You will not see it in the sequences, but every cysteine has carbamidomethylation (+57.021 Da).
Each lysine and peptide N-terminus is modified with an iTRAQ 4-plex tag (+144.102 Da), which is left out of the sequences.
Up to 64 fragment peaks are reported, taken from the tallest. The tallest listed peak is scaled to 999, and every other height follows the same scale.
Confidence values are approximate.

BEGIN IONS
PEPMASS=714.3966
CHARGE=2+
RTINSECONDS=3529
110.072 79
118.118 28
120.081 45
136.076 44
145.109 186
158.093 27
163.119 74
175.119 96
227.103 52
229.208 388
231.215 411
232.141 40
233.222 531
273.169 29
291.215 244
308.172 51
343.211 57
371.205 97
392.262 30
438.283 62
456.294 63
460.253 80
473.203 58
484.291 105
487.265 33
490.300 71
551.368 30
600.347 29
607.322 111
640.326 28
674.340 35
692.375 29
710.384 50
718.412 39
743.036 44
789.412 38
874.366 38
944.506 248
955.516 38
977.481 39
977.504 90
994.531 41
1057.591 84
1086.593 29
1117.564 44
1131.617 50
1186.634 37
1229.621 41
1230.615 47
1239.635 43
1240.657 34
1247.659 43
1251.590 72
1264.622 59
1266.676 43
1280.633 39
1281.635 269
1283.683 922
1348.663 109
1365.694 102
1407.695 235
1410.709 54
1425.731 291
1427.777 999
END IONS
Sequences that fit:
1. PELPEVETTLR (prob. 0.90)
Modified residues: only the fixed ones
Chemical formula: C60[13C]3H106N15[15N]O21
Precursor mass error: -0.2 ppm
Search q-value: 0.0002
Protein: Formamidopyrimidine-DNA glycosylase (mutM, Q5F8Z9)
Residues the ladder does not order: P4-E5, V6-E7, T8-L10
Peak assignments:
| m/z | ion |
|---|---|
| 175.119 | y1 |
| 490.300 | y4 |
| 718.412 | y6 |
| 944.506 | y8 |
| 1057.591 | y9 |
| 1186.634 | y10 |
| 371.205 | b2 |
| 484.291 | b3 |
| 710.384 | b5 |
| 158.093 | y1-17 |
| 692.375 | b5-18 |
| 343.211 | a2 |
| 456.294 | a3 |
| 145.109 | cleaved tag |

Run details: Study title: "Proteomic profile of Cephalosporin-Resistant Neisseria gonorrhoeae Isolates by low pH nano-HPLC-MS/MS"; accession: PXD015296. Source organism: Neisseria gonorrhoeae. Digested with trypsin. These spectra were measured on Q Exactive.